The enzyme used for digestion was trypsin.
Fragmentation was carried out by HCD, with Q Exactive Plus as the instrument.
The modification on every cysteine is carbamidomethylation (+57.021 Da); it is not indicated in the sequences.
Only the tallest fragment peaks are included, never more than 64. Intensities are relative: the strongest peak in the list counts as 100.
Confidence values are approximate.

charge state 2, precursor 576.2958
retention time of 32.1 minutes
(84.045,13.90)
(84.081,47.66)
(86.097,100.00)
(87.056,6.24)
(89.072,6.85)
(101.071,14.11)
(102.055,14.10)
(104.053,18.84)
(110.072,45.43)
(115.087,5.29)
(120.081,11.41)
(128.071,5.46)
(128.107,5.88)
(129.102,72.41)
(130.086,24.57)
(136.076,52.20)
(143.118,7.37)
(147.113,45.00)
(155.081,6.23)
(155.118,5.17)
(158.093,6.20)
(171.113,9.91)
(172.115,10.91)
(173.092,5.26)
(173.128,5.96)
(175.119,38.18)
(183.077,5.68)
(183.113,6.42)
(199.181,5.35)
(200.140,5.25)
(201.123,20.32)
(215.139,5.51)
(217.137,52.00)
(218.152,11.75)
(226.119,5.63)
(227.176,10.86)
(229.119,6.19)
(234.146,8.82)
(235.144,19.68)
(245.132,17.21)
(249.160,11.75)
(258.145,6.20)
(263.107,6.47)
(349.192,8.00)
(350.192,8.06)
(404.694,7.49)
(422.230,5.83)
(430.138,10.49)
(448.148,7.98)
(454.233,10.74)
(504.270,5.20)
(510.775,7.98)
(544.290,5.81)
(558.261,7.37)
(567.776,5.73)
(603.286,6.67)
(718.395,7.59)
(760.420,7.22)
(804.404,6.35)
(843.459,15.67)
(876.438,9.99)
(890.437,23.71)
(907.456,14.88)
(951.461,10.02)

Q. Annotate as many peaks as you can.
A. 147.113 [y1 +K], 760.420 [y6], 907.456 [y7 +M(ox)], 454.233 [y7^2], 510.775 [y8^2 +I], 245.132 [b2 +MI], 876.438 [b7], 129.102 [y1-H2O], 130.086 [y1-NH3], 258.145 [y2-H2O], 843.459 [y7-CH4SO], 890.437 [y7-NH3], 422.230 [y7-CH4SO^2], 217.137 [a2], 567.776 [precursor-NH3^2], 84.045 [immonium E-H2O], 84.081 [immonium K-NH3], 86.097 [immonium L/I], 101.071 [immonium Q], 102.055 [immonium E], 104.053 [immonium M]

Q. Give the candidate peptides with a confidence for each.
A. MIM(ox)QDKLEK
Estimated confidence: 99%
Next best: nothing close

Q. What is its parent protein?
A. Heat shock 70 kDa protein 4L (HSPA4L, O95757), residues 607 to 615; it is shared, with other genes numbering 2.

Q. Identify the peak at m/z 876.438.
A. m/z 876.438 is assigned as b7, that is, the first 7 residues (MIMQDKL), charge 1+.